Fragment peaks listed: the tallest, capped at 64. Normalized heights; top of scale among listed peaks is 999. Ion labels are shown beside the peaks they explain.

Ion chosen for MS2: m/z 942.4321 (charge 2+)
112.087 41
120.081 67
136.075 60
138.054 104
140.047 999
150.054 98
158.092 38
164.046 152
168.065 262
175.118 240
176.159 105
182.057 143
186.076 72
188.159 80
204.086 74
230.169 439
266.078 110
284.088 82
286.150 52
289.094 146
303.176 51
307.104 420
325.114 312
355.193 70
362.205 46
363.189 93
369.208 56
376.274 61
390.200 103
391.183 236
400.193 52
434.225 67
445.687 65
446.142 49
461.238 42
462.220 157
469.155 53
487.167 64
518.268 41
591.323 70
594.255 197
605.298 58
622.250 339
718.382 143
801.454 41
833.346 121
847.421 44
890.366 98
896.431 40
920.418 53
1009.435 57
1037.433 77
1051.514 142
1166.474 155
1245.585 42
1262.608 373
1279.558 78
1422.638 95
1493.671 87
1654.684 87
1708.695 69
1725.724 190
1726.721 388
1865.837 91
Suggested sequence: no peptide assigned
Neutral mass: 1882.850 Da

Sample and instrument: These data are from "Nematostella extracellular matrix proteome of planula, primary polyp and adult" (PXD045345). Sample: Nematostella vectensis. Sample details: material: decellularized mesoglea (extracellular matrix). Proteolysis: trypsin. Mass spectrometer used: Q Exactive.